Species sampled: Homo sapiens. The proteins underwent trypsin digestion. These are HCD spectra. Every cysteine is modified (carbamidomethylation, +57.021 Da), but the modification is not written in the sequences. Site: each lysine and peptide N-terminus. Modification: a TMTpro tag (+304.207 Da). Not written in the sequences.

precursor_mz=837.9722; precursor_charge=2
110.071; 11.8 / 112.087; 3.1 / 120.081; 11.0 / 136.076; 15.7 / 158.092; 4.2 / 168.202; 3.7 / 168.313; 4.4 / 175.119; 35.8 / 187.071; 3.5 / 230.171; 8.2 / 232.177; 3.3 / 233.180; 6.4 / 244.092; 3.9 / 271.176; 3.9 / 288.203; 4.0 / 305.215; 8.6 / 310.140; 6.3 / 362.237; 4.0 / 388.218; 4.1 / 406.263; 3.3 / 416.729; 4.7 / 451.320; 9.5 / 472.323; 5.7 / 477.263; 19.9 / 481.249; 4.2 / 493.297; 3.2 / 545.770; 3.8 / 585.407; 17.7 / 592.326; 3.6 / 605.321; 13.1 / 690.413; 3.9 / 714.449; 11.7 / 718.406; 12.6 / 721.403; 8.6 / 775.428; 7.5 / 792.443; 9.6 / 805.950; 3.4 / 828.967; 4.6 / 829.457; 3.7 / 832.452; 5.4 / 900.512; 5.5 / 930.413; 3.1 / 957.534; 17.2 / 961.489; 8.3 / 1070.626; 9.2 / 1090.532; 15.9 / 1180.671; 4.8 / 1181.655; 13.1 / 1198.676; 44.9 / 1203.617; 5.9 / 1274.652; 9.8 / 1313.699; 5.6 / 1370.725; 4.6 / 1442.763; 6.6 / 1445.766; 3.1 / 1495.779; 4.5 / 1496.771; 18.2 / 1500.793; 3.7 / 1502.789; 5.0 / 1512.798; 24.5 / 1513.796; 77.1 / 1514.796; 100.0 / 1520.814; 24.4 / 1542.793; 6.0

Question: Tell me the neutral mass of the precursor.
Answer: 1673.930 Da, found by subtracting 1.00728 from the m/z and multiplying the difference by 2.

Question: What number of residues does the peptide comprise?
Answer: Its length is 13 residues.

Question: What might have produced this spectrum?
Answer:
1) GDQLGGEELALLR, confident

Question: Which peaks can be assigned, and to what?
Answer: 175.12 = y1, 288.20 = y2, 472.32 = y4, 585.41 = y5, 714.45 = y6, 900.51 = y8, 957.53 = y9, 1070.63 = y10, 1198.68 = y11, 1313.70 = y12, 362.24 = b1, 477.26 = b2, 605.32 = b3, 718.41 = b4, 775.43 = b5, 832.45 = b6, 961.49 = b7, 1090.53 = b8, 1203.62 = b9, 1274.65 = b10, 158.09 = y1-NH3, 271.18 = y2-NH3, 1180.67 = y11-H2O, 1181.66 = y11-NH3, 690.41 = a4, 828.97 = parent-H2O++, 829.46 = parent-NH3++, 187.07 = int. GE, 244.09 = int. DQ, 112.09 = immonium R-NH3, 305.22 = whole tag

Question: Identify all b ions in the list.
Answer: b1, b2, b3, b4, b5, b6, b7, b8, b9 and b10.